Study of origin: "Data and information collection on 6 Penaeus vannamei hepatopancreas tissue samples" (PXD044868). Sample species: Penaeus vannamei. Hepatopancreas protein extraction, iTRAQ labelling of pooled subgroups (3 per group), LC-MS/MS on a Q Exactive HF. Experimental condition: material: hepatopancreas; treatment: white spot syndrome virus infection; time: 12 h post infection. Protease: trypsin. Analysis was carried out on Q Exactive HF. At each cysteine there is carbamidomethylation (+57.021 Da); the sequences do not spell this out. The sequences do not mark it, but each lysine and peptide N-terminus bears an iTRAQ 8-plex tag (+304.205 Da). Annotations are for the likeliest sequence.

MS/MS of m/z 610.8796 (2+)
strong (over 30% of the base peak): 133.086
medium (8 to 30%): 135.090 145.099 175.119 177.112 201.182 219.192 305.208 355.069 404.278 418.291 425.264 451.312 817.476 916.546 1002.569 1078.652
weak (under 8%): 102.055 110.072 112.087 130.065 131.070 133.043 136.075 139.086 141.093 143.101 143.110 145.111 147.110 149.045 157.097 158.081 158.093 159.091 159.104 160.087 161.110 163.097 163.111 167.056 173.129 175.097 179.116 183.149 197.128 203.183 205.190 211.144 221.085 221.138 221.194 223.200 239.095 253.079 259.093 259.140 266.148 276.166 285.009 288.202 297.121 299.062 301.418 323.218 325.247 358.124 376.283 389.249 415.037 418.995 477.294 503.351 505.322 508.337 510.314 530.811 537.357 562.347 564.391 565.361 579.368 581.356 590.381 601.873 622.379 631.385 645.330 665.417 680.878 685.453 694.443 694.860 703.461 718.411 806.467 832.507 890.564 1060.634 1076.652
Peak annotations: y1 = 175.119, y2 = 276.166, y3 = 389.249, y5 = 631.385, y6 = 718.411, y7 = 817.476, b1 = 404.278, b2 = 503.351, b3 = 590.381, b4 = 703.461, b5 = 832.507, y1-NH3 = 158.093, y2-NH3 = 259.140, b4-H2O = 685.453, a1 = 376.283, parent-H2O++ = 601.873, Imm-E = 102.055, Imm-R-NH3 = 112.087
Candidates, best first: {"VVSLELTR": 0.99}
Mods: only the fixed ones
Elemental formula: C47[13C]7H97N14[15N]O16
Matched intensity: 17%
Bond coverage: 7 of 7
Protein: Uncharacterized protein (C7M84_001777, A0A3R7PQK0)
Organism: Penaeus vannamei
Stretches of unproven order: none